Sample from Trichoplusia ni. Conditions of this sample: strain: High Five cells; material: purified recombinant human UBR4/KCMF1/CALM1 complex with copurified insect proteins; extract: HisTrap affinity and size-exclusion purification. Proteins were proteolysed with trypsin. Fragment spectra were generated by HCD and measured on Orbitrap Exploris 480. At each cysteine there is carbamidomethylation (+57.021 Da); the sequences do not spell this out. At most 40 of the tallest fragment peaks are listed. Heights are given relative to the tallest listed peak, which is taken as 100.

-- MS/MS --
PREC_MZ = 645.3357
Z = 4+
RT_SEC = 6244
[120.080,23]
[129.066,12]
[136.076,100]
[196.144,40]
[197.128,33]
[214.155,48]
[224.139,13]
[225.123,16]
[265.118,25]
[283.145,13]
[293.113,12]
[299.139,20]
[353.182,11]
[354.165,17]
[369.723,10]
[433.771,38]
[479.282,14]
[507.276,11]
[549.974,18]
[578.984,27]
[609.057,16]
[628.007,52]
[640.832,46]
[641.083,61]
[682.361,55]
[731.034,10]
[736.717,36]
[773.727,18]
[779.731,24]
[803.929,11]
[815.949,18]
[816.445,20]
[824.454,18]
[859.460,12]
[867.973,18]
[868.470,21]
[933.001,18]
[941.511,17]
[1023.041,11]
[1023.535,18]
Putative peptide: QIEYYFSPDNLARDFFLRRK (confidence 0.90)
Mods: none; Molecular formula: C120H176N32O32; Theoretical neutral mass: 2577.3128 Da; Mass error: +0.3 ppm; Bond coverage: 8 of 19; Protein's organism: Trichoplusia ni; Precursor neutral mass: 2577.314 Da; Order taken from the database: Q1-I2, P8-D9, N10-D14, F15-K20
Interpreted peaks: 120.080 [imm. F], 136.076 [imm. Y], 214.155 [a2], 224.139 [b2-H2O], 225.123 [b2-NH3], 265.118 [int EY-CO], 293.113 [int EY], 353.182 [b3-H2O], 354.165 [b3-NH3], 433.771 [y6(2+)], 479.282 [y11(3+)], 549.974 [y13(3+)], 578.984 [y14(3+)], 628.007 [y15(3+)], 640.832 [precursor-H2O(4+)], 641.083 [precursor-NH3(4+)], 682.361 [y16(3+)], 736.717 [y17(3+)], 779.731 [y18(3+)], 815.949 [y13-NH3(2+)], 816.445 [y13-NH3(2+)+i], 824.454 [y13(2+)], 859.460 [y14-NH3(2+)], 867.973 [y14(2+)], 868.470 [y14(2+)+i], 933.001 [y15-NH3(2+)], 941.511 [y15(2+)], 1023.041 [y16(2+)], 1023.535 [y16(2+)+i]